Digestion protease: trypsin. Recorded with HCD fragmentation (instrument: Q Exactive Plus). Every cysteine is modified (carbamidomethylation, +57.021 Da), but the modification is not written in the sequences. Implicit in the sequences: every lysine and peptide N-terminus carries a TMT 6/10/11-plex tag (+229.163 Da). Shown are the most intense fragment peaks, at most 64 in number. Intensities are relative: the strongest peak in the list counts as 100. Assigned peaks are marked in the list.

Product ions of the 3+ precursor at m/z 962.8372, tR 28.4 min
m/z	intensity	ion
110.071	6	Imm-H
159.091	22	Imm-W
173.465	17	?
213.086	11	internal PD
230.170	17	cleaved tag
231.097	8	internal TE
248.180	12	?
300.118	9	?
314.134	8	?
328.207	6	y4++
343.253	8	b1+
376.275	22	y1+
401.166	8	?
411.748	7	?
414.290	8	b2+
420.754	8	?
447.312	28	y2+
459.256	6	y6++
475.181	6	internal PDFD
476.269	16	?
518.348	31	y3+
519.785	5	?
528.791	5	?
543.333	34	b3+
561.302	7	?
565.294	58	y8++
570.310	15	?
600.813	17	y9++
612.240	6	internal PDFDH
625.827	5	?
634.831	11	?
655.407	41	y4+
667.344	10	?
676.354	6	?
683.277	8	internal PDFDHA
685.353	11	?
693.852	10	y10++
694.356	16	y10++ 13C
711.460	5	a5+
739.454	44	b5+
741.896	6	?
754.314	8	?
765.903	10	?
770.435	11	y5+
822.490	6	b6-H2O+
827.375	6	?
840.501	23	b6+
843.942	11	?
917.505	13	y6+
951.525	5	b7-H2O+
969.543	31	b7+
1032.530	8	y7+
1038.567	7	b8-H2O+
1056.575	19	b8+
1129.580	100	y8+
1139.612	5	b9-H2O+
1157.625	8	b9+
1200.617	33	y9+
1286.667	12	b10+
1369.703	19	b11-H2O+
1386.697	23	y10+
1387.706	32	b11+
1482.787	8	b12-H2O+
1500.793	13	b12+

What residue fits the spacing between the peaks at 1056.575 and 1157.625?
The two peaks differ by 101.050; this matches threonine (T), residue mass 101.048.

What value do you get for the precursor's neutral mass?
Result 2885.490 Da; calc: (m/z − 1.00728) × 3.

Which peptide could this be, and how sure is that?
LAEPVTESTETIWAPDFDHAAK
Conf.: 99%

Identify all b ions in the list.
b1, b2, b3, b5, b6, b7, b8, b9, b10, b11 and b12.

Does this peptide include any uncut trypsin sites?
No.